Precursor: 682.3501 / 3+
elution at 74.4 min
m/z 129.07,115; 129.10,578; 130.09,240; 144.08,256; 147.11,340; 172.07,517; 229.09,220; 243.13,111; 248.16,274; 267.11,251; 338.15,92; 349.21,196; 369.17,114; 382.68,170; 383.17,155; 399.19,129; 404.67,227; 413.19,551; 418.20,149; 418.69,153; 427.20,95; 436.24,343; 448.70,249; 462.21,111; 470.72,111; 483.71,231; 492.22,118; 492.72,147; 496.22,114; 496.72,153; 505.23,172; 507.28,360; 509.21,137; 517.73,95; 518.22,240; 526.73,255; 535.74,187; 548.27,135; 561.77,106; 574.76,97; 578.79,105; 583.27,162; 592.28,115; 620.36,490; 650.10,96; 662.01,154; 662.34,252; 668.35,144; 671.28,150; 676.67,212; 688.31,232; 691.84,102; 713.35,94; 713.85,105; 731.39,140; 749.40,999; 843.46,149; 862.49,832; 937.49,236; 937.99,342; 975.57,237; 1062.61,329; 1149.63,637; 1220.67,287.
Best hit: (carb)-QGMKAEHASSLLELASTTK
Reliability: 85%
Formula: C85H145N25O31S | Theoretical neutral mass: 2044.0259 Da | Error: +1.3 ppm | Explained intensity: 76% | Bonds covered: 16 of 18 | Neutral mass: 2044.028 Da
Peaks accounted for:
ion	m/z
y7	749.40
y8	862.49
y11	1149.63
y1-H2O	129.10
b7^2	413.19
b1	172.07
y6	620.36
y5	507.28
y4	436.24
y18^2 13C	937.99
y1	147.11
y10	1062.61
y12	1220.67
y2	248.16
a1	144.08
b10-H2O^2	526.73
int. EH	267.11
b8^2	448.70
y1-NH3	130.09
y9	975.57
y18^2	937.49
b6	688.31
b9-NH3^2	483.71
b7-NH3^2	404.67
b2	229.09
parent-NH3^3	676.67
y3	349.21
b10^2	535.74
b11-H2O^2	583.27
b6-NH3	671.28
y16^2	843.46
y7-H2O	731.39
b9^2	492.22
b11^2	592.28
int. LE	243.13
b13^2 13C	713.85
b13^2	713.35
int. AEH	338.15

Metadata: Cleavage enzyme: trypsin. MS/MS on Orbitrap Exploris 480, fragmentation by HCD.